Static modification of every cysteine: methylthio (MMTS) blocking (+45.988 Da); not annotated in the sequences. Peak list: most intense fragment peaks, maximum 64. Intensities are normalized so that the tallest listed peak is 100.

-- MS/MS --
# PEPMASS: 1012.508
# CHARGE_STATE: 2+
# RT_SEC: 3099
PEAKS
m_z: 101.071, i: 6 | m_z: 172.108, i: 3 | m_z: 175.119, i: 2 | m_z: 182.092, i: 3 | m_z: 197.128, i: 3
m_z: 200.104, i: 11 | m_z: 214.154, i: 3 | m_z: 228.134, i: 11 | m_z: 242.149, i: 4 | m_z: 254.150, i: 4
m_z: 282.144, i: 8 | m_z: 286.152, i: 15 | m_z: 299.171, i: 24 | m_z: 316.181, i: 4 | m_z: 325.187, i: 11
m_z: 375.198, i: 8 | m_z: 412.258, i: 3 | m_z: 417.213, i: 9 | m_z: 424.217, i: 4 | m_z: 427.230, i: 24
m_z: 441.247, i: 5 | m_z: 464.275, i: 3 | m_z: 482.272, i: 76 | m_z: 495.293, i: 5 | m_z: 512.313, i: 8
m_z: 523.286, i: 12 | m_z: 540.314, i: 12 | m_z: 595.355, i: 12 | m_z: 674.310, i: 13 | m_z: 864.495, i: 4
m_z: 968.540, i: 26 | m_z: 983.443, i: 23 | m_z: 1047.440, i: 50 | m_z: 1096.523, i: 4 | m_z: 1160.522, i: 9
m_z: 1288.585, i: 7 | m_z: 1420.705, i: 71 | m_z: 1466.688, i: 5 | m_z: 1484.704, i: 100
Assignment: QAVQIPVQIPM[Oxidation]EPSDAER
Assignment confidence: 0.99
PTMs: oxidation on M11; Chemical formula: C86H142N24O30S; Monoisotopic mass: 2023.0044 Da; Share of listed intensity explained: 74%; Order not shown by the fragments: Q1-A2, P6-V7, P10-E12, P13-D15, A16-E17
Peak assignments: 101.071 [a1] | 172.108 [a2] | 175.119 [y1] | 182.092 [b2-H2O] | 197.128 [internal PV] | 200.104 [b2] | 214.154 [internal QI-CO] | 228.134 [internal VQ] | 242.149 [internal QI] | 282.144 [b3-NH3] | 286.152 [y2-H2O] | 299.171 [b3] | 325.187 [internal PVQ] | 375.198 [y3] | 412.258 [internal AVQI] | 427.230 [b4] | 523.286 [b5-NH3] | 540.314 [b5] | 674.310 [y6] | 864.495 [b8] | 983.443 [y9-CH4SO] | 1047.440 [y9] | 1096.523 [y10-CH4SO] | 1160.522 [y10] | 1288.585 [y11] | 1420.705 [y13-CH4SO] | 1466.688 [y13-H2O] | 1484.704 [y13]

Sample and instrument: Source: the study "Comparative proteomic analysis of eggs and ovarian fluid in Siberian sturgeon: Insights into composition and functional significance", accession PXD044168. This sample is of Acipenser baerii origin. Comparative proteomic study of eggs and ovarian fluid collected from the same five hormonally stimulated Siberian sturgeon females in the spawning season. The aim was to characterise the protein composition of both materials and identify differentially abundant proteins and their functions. Cleavage enzyme: trypsin. What were the spectra measured on? Orbitrap Exploris 480.